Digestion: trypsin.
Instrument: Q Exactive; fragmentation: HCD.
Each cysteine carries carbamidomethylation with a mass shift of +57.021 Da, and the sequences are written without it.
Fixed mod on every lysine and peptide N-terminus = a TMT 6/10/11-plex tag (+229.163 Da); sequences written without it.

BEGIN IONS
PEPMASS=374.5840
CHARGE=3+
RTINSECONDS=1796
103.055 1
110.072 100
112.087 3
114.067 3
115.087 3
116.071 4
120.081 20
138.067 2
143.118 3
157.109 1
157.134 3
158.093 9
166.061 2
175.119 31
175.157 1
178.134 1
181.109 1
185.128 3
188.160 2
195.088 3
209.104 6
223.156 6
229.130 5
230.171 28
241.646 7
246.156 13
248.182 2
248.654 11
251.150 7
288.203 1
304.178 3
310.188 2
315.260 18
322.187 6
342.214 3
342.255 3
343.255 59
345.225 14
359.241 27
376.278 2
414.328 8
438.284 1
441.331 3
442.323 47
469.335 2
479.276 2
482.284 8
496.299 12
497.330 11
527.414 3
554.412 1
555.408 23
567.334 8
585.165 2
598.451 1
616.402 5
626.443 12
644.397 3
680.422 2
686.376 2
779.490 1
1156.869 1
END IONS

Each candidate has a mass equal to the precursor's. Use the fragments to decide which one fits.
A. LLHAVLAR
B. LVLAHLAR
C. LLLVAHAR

Candidate B. How many b and y ions does each candidate match? 5 for A, 12 for B and 4 for C.

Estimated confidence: very strong, 99%
Peak assignments:
* 175.119 = y1+ +R
* 246.156 = y2+ +A
* 359.241 = y3+ +L
* 496.299 = y4+ +H
* 248.654 = y4++
* 567.334 = y5+ +A
* 680.422 = y6+ +L
* 779.490 = y7+ +V
* 343.255 = b1+ +L
* 442.323 = b2+ +V
* 555.408 = b3+ +L
* 626.443 = b4+ +A
* 157.109 = y1-H2O+
* 158.093 = y1-NH3+
* 229.130 = y2-NH3+
* 342.214 = y3-NH3+
* 479.276 = y4-NH3+
* 315.260 = a1+
* 414.328 = a2+
* 527.414 = a3+
* 598.451 = a4+
* 157.134 = internal LA-CO
* 181.109 = internal AH-CO
* 185.128 = internal LA
* 209.104 = internal AH
* 223.156 = internal HL-CO
* 251.150 = internal HL
* 322.187 = internal LAH
* 110.072 = Imm-H
* 112.087 = Imm-R-NH3
* 230.171 = whole tag